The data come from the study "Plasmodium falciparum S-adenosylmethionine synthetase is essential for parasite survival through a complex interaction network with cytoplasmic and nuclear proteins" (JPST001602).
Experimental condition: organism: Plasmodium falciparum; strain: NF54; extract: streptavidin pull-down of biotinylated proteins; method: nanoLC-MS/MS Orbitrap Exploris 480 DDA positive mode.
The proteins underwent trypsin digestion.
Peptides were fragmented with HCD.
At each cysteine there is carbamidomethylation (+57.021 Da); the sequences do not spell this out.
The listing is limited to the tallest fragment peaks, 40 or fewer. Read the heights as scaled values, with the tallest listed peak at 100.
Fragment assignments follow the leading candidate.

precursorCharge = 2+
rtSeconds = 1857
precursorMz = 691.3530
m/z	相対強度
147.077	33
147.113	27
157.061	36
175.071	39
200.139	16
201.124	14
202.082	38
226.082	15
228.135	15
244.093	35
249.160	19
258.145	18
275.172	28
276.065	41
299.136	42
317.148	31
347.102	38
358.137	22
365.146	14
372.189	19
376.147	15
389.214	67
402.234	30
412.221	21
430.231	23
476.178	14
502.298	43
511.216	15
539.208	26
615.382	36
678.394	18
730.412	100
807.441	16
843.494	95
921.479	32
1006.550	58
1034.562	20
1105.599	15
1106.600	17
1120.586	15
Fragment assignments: 147.113: y(1); 275.172: y(2); 389.214: y(3); 502.298: y(4); 615.382: y(5); 730.412: y(6); 843.494: y(7); 1006.550: y(8); 175.071: b(2); 376.147: b(4); 539.208: b(5); 258.145: y(2)-NH3; 372.189: y(3)-NH3; 157.061: b(2)-H2O; 244.093: b(3)-H2O; 358.137: b(4)-H2O; 147.077: a(2); 511.216: a(5); 200.139: internal-LN-CO; 202.082: internal-SN; 228.135: internal-LN; 365.146: internal-SNY
Ranked matches:
  SSSNYLDILNQK (0.99)
Calculated monoisotopic mass: 1380.6885 Da; Precursor mass error: +2.1 ppm; Explained intensity: 65%; Backbone bonds with an ion: 9 of 11; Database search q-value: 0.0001
Looks chimeric with: CDALNELNLYR, 2+, precursor 690.83. Ions: 276.065: b(2); 347.102: b(3); 678.394: y(5); 807.441: y(6); 921.479: y(7); 1034.562: y(8); 1105.599: y(9)